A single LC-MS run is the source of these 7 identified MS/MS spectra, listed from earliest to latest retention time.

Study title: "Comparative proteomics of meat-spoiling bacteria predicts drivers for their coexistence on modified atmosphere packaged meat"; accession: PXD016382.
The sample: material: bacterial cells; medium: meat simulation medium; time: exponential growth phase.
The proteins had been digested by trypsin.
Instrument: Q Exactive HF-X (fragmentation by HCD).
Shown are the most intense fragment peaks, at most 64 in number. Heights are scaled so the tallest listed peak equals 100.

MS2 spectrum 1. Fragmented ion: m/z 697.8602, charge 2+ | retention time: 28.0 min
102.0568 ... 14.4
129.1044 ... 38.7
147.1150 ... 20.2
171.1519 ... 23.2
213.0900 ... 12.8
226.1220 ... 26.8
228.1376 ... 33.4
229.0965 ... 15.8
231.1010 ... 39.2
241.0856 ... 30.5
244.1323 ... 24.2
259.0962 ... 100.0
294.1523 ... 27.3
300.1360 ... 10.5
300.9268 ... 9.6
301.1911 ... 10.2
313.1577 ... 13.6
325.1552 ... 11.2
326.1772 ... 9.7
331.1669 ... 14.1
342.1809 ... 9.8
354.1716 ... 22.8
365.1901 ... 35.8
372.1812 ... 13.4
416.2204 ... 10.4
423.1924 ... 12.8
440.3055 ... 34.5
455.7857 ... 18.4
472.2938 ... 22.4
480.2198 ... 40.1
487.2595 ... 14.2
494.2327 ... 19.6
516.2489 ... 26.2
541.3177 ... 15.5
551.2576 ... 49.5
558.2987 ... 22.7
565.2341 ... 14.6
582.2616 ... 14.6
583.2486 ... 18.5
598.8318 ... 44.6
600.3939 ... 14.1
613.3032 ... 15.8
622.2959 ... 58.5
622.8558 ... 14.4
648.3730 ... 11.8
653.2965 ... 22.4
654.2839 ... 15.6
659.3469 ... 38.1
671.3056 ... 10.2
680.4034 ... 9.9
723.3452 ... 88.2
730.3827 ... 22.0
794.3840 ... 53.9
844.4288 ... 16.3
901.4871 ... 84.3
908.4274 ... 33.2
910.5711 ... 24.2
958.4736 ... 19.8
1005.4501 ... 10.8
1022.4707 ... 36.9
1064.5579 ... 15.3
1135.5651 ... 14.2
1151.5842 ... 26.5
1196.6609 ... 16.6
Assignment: DKSYPSQLSGGQK, probable, 90%
Mods: none
Explained intensity: 18%
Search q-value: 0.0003
Fragment annotation: [(129.1044, "y1-H2O"), (147.1150, "y1"), (226.1220, "b2-H2O"), (244.1323, "b2"), (313.1577, "b3-H2O"), (331.1669, "b3"), (494.2327, "b4"), (901.4871, "y9"), (1064.5579, "y10"), (1151.5842, "y11")]
Probably mixed in: EELNNATAADAM[+15.9949]K (2+), giving b2 259.0962, y2 294.1523, y3 365.1901, b3 372.1812, y4 480.2198, y5 551.2576, y6 622.2959, b6 671.3056, y7 723.3452, y8 794.3840, y9 908.4274, y10 1022.4707, y11 1135.5651

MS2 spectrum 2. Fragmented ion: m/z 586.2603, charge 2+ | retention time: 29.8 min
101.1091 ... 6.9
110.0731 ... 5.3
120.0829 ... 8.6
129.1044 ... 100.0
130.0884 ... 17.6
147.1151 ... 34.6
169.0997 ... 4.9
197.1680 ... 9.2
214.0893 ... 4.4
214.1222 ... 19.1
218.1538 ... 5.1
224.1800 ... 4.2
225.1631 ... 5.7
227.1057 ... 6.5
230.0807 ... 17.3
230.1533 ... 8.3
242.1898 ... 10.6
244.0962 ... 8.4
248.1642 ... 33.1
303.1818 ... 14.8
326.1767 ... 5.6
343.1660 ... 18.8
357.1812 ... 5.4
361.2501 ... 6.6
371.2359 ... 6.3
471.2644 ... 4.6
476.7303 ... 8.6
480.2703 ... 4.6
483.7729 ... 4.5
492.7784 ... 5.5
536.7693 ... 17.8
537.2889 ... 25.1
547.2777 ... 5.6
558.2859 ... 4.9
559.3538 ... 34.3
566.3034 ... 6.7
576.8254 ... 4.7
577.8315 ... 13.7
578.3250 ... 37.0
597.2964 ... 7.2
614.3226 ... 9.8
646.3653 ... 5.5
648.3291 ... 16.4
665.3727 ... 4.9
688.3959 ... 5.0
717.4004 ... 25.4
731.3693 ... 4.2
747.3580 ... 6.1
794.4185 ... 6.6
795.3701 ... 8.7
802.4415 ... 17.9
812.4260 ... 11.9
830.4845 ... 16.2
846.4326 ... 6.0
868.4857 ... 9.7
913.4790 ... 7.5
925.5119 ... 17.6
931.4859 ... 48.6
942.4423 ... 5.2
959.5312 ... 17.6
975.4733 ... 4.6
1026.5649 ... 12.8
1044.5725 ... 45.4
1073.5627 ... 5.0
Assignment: DNFM[+15.9949]TAEEAK, probable, 90%
Mods: oxidation on M4
Explained intensity: 26%
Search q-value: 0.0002
Fragment annotation: [(101.1091, "immonium K"), (120.0829, "immonium F"), (129.1044, "y1-H2O"), (130.0884, "y1-NH3"), (147.1151, "y1"), (218.1538, "y2"), (230.0807, "b2"), (547.2777, "y5"), (648.3291, "y6"), (731.3693, "y7-CH4SO"), (795.3701, "y7"), (942.4423, "y8")]
Probably mixed in: KLENEPTLTK (2+), giving b2 242.1898, y2 248.1642, y3 361.2501, b3 371.2359, y5 559.3538, b5 614.3226, y6 688.3959, y7 802.4415, b7 812.4260, b8 925.5119, y8 931.4859, b9 1026.5649, y9 1044.5725

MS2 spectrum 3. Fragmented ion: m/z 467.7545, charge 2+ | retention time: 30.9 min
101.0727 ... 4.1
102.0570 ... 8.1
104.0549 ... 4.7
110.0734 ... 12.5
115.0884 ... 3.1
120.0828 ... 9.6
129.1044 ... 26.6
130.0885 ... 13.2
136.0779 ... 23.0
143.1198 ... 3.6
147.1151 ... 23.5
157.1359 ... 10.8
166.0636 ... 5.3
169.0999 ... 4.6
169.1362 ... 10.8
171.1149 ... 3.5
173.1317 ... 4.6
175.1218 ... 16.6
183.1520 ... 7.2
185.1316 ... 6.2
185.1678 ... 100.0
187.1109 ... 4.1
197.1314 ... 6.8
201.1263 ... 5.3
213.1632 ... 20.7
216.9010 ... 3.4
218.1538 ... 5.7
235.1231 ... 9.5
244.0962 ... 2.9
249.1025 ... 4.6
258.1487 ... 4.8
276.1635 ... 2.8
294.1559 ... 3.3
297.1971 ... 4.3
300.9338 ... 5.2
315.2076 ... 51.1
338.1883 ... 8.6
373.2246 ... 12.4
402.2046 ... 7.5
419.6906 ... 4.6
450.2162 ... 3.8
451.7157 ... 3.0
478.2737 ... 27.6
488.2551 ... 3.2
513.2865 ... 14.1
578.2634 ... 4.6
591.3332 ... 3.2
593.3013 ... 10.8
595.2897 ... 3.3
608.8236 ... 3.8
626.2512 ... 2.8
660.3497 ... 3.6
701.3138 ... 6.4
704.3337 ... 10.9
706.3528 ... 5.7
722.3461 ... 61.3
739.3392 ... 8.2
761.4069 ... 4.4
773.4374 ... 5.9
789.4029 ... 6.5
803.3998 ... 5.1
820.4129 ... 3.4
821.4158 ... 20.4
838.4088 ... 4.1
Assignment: LVEDYPAK, secure, 99%
Mods: none
Explained intensity: 62%
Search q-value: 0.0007
Fragment annotation: [(102.0570, "immonium E"), (129.1044, "y1-H2O"), (130.0885, "y1-NH3"), (136.0779, "immonium Y"), (147.1151, "y1"), (169.0999, "int(PA)"), (185.1678, "a2"), (201.1263, "y2-NH3"), (213.1632, "b2"), (218.1538, "y2"), (297.1971, "y3-H2O"), (315.2076, "y3"), (402.2046, "y7-H2O++"), (478.2737, "y4"), (593.3013, "y5"), (704.3337, "y6-H2O"), (722.3461, "y6"), (803.3998, "y7-H2O"), (821.4158, "y7")]

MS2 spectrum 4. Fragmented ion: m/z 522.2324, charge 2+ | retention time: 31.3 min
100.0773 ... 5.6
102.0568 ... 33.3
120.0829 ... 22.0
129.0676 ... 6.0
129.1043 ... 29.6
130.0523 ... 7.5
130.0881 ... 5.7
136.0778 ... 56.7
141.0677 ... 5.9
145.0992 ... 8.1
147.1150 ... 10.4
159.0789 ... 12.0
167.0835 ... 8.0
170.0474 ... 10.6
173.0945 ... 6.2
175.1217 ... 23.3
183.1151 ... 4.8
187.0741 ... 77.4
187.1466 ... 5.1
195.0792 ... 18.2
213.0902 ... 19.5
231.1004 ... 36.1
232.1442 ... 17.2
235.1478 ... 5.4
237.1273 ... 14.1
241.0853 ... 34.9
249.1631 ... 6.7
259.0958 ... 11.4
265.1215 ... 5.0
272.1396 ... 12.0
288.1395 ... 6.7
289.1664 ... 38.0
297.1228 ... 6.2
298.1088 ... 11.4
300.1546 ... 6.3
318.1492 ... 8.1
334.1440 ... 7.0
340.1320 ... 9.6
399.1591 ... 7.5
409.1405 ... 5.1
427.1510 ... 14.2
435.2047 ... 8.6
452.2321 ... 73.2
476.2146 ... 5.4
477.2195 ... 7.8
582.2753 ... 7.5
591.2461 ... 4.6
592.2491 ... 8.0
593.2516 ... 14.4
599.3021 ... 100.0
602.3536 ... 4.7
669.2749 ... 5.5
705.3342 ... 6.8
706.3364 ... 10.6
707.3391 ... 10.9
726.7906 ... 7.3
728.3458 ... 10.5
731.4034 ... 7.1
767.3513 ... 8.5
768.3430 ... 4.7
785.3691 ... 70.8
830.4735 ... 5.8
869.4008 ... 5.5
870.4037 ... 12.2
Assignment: EEGEFYNR, secure, 99%
Mods: none
Explained intensity: 65%
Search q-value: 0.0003
Fragment annotation: [(102.0568, "a1"), (120.0829, "immonium F"), (136.0778, "immonium Y"), (159.0789, "int(EG-CO)"), (175.1217, "y1"), (187.0741, "int(EG)"), (231.1004, "a2"), (241.0853, "b2-H2O"), (259.0958, "b2"), (272.1396, "y2-NH3"), (289.1664, "y2"), (298.1088, "b3-H2O"), (300.1546, "y4++"), (334.1440, "int(GEF)"), (427.1510, "b4-H2O"), (435.2047, "y3-NH3"), (452.2321, "y3"), (582.2753, "y4-NH3"), (599.3021, "y4"), (728.3458, "y5"), (767.3513, "y6-H2O"), (768.3430, "y6-NH3"), (785.3691, "y6")]

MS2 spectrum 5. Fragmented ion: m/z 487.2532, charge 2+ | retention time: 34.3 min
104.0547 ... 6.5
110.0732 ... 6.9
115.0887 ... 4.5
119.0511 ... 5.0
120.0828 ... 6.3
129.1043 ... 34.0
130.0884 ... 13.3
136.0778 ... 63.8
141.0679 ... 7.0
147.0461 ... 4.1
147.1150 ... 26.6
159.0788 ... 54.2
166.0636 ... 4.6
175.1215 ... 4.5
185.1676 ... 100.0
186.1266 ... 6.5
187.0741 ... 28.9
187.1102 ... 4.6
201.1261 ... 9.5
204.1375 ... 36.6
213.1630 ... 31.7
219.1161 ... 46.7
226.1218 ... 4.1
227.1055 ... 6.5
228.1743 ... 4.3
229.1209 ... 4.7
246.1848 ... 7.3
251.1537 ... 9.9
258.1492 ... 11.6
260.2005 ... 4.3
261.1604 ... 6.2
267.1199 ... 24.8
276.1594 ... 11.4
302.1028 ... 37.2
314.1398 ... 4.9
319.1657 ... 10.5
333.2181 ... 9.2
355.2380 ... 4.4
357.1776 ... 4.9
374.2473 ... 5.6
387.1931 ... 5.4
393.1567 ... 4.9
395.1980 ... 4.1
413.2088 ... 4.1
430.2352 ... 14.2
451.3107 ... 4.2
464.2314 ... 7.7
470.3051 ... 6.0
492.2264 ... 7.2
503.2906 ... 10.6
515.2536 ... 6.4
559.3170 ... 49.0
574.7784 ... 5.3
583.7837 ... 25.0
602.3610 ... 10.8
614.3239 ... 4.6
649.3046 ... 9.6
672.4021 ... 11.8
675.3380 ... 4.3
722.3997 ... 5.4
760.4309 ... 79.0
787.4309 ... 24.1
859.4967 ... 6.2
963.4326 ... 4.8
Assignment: DADLPESVK, secure, 99%
Mods: none
Explained intensity: 31%
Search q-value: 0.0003
Fragment annotation: [(129.1043, "y1-H2O"), (130.0884, "y1-NH3"), (147.1150, "y1"), (159.0788, "a2"), (187.0741, "b2"), (228.1743, "y2-H2O"), (246.1848, "y2"), (302.1028, "b3"), (314.1398, "int(PES)"), (333.2181, "y3"), (413.2088, "int(PESV)"), (559.3170, "y5"), (672.4021, "y6"), (787.4309, "y7")]
Probably mixed in: LVSAVEQVK (2+), giving b2 213.1630, y3 374.2473, b5 470.3051, y4 503.2906, y5 602.3610, y7 760.4309, y8 859.4967

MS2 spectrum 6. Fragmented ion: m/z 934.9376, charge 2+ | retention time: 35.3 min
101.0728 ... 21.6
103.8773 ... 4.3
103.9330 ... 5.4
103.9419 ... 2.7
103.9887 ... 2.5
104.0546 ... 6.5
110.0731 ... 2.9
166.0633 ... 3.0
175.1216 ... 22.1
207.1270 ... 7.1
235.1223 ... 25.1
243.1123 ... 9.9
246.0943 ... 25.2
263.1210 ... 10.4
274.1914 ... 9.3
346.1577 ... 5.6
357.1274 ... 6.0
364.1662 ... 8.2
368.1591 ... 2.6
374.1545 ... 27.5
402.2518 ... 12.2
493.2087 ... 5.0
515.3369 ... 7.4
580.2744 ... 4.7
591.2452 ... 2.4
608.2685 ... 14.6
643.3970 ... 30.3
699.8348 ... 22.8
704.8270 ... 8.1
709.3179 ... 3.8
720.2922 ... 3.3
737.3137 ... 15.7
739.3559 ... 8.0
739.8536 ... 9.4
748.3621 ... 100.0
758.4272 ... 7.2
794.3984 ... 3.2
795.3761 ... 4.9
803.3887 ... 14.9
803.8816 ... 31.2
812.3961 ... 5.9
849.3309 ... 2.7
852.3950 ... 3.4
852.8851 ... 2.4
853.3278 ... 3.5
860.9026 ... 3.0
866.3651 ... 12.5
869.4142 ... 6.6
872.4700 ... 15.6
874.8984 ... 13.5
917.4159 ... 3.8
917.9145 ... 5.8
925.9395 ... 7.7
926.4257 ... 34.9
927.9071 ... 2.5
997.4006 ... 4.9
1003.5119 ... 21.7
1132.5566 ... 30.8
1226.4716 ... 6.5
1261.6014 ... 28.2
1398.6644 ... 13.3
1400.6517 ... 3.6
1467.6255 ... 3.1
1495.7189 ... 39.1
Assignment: MNQPHEEMNDQLQVR, secure, 99%
Mods: none
Explained intensity: 88%
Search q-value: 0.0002
Fragment annotation: [(101.0728, "immonium Q"), (104.0546, "immonium M"), (110.0731, "immonium H"), (175.1216, "y1"), (207.1270, "int(PH-CO)"), (235.1223, "int(PH)"), (243.1123, "int(NQ)"), (246.0943, "b2"), (274.1914, "y2"), (346.1577, "a3"), (357.1274, "b3-NH3"), (364.1662, "int(PHE)"), (374.1545, "b3"), (402.2518, "y3"), (493.2087, "int(PHEE)"), (515.3369, "y4"), (580.2744, "a5"), (591.2452, "b5-NH3"), (608.2685, "b5"), (643.3970, "y5"), (699.8348, "y11++"), (709.3179, "a6"), (720.2922, "b6-NH3"), (737.3137, "b6"), (739.3559, "y12-H2O++"), (739.8536, "y12-NH3++"), (748.3621, "y12++"), (758.4272, "y6"), (803.3887, "y13-H2O++"), (803.8816, "y13-NH3++"), (812.3961, "y13++"), (849.3309, "b7-NH3"), (860.9026, "y14-NH3++"), (866.3651, "b7"), (869.4142, "y14++"), (872.4700, "y7"), (926.4257, "precursor-NH3++"), (997.4006, "b8"), (1003.5119, "y8"), (1132.5566, "y9"), (1226.4716, "b10"), (1261.6014, "y10"), (1398.6644, "y11"), (1467.6255, "b12"), (1495.7189, "y12")]

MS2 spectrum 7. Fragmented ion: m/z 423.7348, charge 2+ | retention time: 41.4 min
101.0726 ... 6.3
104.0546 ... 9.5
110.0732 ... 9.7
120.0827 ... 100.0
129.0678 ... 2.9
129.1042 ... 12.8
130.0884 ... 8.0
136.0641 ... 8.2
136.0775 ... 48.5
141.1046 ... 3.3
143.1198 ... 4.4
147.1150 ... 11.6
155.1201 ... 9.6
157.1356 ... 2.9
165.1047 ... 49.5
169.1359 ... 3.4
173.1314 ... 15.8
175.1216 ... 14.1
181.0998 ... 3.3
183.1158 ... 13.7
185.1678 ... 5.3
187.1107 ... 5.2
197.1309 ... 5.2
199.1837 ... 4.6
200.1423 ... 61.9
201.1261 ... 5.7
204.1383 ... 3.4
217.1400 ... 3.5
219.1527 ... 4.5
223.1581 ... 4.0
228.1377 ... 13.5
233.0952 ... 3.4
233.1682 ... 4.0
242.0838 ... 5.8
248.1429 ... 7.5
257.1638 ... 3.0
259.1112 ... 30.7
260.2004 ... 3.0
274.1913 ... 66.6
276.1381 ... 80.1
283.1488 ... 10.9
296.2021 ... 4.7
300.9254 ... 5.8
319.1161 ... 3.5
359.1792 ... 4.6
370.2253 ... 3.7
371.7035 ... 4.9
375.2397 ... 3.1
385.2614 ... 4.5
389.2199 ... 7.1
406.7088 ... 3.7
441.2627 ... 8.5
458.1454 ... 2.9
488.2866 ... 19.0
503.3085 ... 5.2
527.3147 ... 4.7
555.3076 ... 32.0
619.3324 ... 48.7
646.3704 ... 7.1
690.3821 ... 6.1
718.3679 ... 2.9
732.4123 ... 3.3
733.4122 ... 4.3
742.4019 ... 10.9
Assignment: NLMVDVR, secure, 99%
Mods: none
Explained intensity: 29%
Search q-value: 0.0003
Fragment annotation: [(104.0546, "immonium M"), (175.1216, "y1"), (200.1423, "a2"), (228.1377, "b2"), (257.1638, "y2-NH3"), (274.1913, "y2"), (359.1792, "b3"), (389.2199, "y3"), (488.2866, "y4"), (619.3324, "y5"), (732.4123, "y6")]